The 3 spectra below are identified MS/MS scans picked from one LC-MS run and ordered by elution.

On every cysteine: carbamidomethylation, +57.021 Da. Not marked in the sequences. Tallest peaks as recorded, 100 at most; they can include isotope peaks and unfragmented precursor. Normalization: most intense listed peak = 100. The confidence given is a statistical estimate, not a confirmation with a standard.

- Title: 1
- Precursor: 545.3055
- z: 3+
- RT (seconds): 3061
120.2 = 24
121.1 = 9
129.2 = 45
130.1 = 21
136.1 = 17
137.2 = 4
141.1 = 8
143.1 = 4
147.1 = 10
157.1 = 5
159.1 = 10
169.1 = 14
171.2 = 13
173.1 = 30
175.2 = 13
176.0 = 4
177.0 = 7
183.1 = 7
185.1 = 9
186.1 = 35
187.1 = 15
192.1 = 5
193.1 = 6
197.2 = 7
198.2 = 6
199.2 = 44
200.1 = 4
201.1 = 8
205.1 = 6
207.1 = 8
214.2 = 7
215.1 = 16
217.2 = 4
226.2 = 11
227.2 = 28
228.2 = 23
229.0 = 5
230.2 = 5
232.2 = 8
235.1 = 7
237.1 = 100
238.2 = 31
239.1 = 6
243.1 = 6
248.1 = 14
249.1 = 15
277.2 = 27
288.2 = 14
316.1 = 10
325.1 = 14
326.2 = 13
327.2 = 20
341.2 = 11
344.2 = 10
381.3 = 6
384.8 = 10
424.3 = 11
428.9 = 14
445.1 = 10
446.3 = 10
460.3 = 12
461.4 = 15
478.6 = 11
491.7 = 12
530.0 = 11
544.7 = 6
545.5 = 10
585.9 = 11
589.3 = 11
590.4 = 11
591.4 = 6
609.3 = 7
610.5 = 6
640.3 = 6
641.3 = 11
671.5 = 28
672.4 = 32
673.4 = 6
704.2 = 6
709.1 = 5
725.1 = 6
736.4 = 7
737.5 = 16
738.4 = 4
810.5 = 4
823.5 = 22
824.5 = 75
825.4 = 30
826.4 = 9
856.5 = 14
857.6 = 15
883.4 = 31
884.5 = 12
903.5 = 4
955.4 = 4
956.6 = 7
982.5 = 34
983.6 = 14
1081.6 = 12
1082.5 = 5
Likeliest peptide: ILLNVVVGGEAHEQR 90%
Identified fragments:
* 175.2 = y1
* 640.3 = y5
* 883.4 = y8
* 982.5 = y9
* 491.7 = y9++
* 1081.6 = y10
* 227.2 = b2
* 157.1 = y1-H2O
* 199.2 = a2
* 884.5 = y8 iso1
* 983.6 = y9 iso1
* 1082.5 = y10 iso1

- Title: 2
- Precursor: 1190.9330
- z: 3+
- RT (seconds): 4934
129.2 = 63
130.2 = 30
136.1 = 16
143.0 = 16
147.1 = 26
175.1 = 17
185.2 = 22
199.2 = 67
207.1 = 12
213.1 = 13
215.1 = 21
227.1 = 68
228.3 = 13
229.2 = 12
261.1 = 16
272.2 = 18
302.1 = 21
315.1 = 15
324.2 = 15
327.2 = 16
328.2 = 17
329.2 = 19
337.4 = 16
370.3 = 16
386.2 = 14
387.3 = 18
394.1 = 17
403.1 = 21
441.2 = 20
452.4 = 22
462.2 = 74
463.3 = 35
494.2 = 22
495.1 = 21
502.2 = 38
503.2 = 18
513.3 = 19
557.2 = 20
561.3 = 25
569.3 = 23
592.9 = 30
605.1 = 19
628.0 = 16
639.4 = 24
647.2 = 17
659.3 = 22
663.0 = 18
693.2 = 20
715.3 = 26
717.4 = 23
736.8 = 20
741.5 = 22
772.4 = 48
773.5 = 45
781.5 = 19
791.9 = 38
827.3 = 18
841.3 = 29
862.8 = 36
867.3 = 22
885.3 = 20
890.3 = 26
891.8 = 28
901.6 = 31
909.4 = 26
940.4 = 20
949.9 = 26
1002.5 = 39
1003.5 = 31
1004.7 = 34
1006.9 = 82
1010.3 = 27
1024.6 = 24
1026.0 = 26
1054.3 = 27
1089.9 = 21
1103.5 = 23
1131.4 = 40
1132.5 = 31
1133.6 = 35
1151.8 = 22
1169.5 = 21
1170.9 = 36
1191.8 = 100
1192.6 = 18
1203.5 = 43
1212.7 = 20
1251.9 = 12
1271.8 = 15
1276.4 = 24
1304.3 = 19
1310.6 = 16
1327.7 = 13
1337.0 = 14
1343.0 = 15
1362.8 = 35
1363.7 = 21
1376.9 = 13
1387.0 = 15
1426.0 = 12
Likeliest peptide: LLVDDGKVALKVEEVDGDDVVCTVTEGGPVSNNK 90%
Protein match: Pyruvate kinase (pyk, I7GAS3) | Organism: Mycolicibacterium smegmatis
Identified fragments:
* 147.1 = y1
* 261.1 = y2
* 462.2 = y4
* 561.3 = y5
* 715.3 = y7
* 772.4 = y8
* 901.6 = y9
* 1002.5 = y10
* 227.1 = b2
* 441.2 = b4
* 741.5 = b7
* 1024.6 = b10
* 1251.9 = b12
* 862.8 = b16++
* 129.2 = y1-H2O
* 1276.4 = b24-H2O++
* 199.2 = a2
* 1362.8 = b13-H2O or y13
* 1003.5 = y10 iso1

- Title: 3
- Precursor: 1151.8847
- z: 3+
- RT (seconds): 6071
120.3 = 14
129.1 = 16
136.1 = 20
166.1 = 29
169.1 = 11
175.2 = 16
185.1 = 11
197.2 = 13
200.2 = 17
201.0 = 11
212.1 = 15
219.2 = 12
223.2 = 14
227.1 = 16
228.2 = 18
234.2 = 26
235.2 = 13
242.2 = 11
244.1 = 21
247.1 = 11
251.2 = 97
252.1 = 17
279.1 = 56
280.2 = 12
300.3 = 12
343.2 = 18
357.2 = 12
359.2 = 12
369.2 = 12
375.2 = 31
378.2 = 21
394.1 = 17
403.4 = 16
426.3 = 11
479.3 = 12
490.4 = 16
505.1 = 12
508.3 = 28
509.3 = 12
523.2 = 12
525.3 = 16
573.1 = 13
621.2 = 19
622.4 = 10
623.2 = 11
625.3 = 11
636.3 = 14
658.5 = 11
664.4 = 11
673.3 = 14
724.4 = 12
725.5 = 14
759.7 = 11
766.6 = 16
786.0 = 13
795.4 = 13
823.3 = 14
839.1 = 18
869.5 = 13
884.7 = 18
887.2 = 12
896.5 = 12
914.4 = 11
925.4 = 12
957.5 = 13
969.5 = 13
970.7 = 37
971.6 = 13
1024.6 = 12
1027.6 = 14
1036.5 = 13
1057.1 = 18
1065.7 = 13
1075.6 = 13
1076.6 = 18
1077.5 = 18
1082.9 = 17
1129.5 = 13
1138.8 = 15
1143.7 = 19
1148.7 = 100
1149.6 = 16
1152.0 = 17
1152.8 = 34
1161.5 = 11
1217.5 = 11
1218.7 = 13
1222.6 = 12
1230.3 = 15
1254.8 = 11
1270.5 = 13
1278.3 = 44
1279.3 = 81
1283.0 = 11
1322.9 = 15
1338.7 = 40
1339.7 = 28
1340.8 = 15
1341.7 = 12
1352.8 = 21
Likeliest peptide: MFVQDMFPYPSGDGLHVGHPLGYIATDVYAR 90%
Protein match: Leucine--tRNA ligase (leuS, A0R7H5) | Organism: Mycolicibacterium smegmatis
Identified fragments:
* 175.2 = y1
* 508.3 = y4
* 623.2 = y5
* 724.4 = y6
* 795.4 = y7
* 1338.7 = y12
* 1027.6 = y19++
* 1278.3 = y24++
* 279.1 = b2
* 378.2 = b3
* 621.2 = b5
* 228.2 = y2-H2O
* 251.2 = a2
* 136.1 = immonium Y
* 509.3 = y4 iso1
* 622.4 = b5 iso1
* 1339.7 = y12 iso1

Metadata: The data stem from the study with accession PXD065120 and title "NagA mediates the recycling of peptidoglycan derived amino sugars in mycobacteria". The sample was obtained from Mycolicibacterium smegmatis. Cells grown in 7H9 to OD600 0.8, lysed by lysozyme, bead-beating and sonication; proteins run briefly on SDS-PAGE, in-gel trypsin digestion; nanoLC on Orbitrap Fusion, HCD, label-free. Sample conditions: material: whole cells; medium: Middlebrook 7H9; time: mid-exponential phase (OD600 0.8); genotype: wild type. Peptides were produced with trypsin as the protease. Instrument | Orbitrap Fusion. Fragments were measured at unit resolution, so match them within 0.5 m/z.